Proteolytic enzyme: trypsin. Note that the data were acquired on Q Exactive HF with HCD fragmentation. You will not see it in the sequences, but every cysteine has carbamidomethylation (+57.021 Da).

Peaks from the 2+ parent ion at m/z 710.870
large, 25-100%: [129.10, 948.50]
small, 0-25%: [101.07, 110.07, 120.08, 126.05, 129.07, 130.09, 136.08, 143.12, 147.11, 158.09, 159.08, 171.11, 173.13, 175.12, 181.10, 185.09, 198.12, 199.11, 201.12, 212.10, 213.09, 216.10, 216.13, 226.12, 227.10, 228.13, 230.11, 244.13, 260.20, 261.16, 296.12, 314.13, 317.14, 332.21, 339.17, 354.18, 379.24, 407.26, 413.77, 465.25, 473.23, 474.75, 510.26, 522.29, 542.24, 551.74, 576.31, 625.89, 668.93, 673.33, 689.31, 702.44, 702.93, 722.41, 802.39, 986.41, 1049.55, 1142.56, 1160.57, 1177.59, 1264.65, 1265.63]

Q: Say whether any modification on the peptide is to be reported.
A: Yes, report carbamylation on the N-terminus.

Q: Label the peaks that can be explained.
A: 147.11 y(1) +K, 260.20 y(2) +L, 407.26 y(3) +F, 522.29 y(4) +D, 722.41 y(6) +SL, 948.50 y(8) +PE, 474.75 y(8)(2+), 1049.55 y(9) +T, 1264.65 y(11) +SQ, 244.13 b(2) +[+43.0058]-LS, 473.23 b(4) +QT, 130.09 y(1)-NH3, 1160.57 y(10)-NH3, 226.12 b(2)-H2O, 354.18 b(3)-H2O, 129.10 a(1), 216.13 a(2), 171.11 int TP-CO, 173.13 int SL-CO, 181.10 int TP-H2O, 199.11 int TP, 201.12 int SL, 212.10 int QT-H2O, 216.10 int SQ, 227.10 int PE, 230.11 int QT, 261.16 int FL, 296.12 int PES-H2O, 314.13 int PES, 317.14 int SQT, 542.24 int PESLD, 689.31 int PESLDF, 101.07 imm(Q), 120.08 imm(F)

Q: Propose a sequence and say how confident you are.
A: [+43.0058]-LSQTPESLDFLK (prob. 0.90)